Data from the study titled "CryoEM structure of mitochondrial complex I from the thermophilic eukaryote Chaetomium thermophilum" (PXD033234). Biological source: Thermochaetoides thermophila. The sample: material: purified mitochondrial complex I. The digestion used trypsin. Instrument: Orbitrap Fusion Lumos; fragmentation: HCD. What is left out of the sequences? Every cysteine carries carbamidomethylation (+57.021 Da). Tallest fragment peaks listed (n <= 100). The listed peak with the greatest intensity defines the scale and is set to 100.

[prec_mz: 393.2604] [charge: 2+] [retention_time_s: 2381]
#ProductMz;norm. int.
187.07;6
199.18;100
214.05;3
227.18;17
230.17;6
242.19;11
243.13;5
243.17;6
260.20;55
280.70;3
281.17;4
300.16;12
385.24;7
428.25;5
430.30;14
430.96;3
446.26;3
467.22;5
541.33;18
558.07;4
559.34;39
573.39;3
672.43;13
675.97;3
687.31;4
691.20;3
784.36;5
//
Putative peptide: LIEGIKL
Confidence in the match: 90%
Could also be: LLEGLKL (5%)
These differ only by I and L, which have the same mass.
Mods: none
Elemental formula: C37H68N8O10
Theoretical neutral mass: 784.5058 Da
Explained intensity: 85%
Backbone bonds with an ion: 4 of 6
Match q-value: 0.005
Residues whose order the peaks leave open: G4-I5, K6-L7
Peak labels for the leading candidate:
a2	199.18
y2	260.20
y5	559.34
y5-H2O	541.33
b2	227.18
y4	430.30
y6	672.43
IEG internal	300.16
y2-H2O	242.19
y2-NH3	243.17
EG internal	187.07
EGIK internal	428.25
IE internal	243.13